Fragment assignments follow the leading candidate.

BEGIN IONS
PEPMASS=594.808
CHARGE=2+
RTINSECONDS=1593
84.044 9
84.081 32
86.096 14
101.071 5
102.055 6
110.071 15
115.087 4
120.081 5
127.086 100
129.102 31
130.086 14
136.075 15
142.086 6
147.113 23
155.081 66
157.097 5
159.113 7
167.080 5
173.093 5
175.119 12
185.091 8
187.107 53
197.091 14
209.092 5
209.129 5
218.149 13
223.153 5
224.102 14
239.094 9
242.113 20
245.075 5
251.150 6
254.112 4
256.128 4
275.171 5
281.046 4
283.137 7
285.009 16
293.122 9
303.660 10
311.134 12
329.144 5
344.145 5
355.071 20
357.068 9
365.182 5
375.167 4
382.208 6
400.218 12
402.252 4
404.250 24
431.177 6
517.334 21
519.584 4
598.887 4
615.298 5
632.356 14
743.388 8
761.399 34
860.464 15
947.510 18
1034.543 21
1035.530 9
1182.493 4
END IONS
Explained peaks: y(1) at 147.11, y(2) at 218.15, y(3) at 404.25, y(4) at 517.33, y(5) at 632.36, y(6) at 761.40, y(7) at 860.46, y(8) at 947.51, y(9) at 1034.54, b(2) at 155.08, b(3) at 242.11, b(4) at 329.14, y(1)-H2O at 129.10, y(1)-NH3 at 130.09, y(6)-H2O at 743.39, b(3)-H2O at 224.10, b(4)-H2O at 311.13, a(2) at 127.09, PS-CO internal at 157.10, SV-CO internal at 159.11, PS-H2O internal at 167.08, PS internal at 185.09, SV internal at 187.11, ED internal at 245.08, VED internal at 344.15, SVED internal at 431.18, imm E-H2O at 84.04, imm K-NH3 at 84.08, imm L/I at 86.10, imm E at 102.06
Putative peptide: GPSSVEDIK(cm)AK 0.75
Neutral mass: 1187.601 Da

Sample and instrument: The study's record names Caenorhabditis elegans and Homo sapiens. Proteolysis was carried out with trypsin. Acquisition: HCD on Q Exactive HF.